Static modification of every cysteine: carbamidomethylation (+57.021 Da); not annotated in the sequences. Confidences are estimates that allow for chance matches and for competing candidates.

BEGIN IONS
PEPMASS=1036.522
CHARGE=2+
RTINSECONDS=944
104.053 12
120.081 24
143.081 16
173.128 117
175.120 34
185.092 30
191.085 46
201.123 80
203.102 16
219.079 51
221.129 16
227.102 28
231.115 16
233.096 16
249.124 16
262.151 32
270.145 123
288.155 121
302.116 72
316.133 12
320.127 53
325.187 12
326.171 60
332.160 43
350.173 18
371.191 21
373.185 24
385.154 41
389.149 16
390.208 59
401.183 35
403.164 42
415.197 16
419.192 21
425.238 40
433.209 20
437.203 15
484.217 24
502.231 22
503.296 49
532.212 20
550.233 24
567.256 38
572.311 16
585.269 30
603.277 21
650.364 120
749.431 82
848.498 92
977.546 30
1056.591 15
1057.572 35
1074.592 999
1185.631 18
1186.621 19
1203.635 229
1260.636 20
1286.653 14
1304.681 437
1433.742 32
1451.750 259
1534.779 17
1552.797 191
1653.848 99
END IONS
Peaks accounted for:
175.120  y1 +R
262.151  y2 +S
390.208  y3 +Q
503.296  y4 +L
650.364  y5 +F
749.431  y6 +V
848.498  y7 +V
977.546  y8 +E
1074.592  y9 +P
1203.635  y10 +E
1304.681  y11 +T
1451.750  y12 +F
1552.797  y13 +T
1653.848  y14 +T
201.123  b2 +SI
288.155  b3 +S
419.192  b4 +M
373.185  y3-NH3
1056.591  y9-H2O
1057.572  y9-NH3
1185.631  y10-H2O
1186.621  y10-NH3
1433.742  y12-H2O
1534.779  y13-H2O
270.145  b3-H2O
401.183  b4-H2O
502.231  b5-H2O
603.277  b6-H2O
173.128  a2
185.092  int(TT-H2O)
191.085  int(SM-CO)
203.102  int(TT)
219.079  int(SM)
221.129  int(TF-CO)
227.102  int(EP)
231.115  int(TF-H2O)
233.096  int(MT)
249.124  int(TF)
302.116  int(SMT-H2O)
320.127  int(SMT)
326.171  int(PEV)
332.160  int(TTF-H2O)
350.173  int(TTF)
425.238  int(PEVV)
433.209  int(ISMT)
572.311  int(PEVVF)
104.053  immonium M
120.081  immonium F
Best hit: SISMTTFTEPEVVFLQSR
Posterior probability: 0.99
Chemical formula: C92H146N22O30S; Calculated monoisotopic mass: 2071.0296 Da; Share of listed intensity explained: 92%

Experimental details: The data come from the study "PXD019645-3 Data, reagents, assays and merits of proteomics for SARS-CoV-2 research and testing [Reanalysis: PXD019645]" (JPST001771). Cell lysates digested, peptides fractionated into many fractions (possibly stable isotope labelled), analysed by LC-MS/MS on an Orbitrap Fusion Lumos; reanalysed with MaxQuant. Conditions of this sample: material: cells. Proteins were subjected to digestion with trypsin. Spectrometer: Orbitrap Fusion Lumos.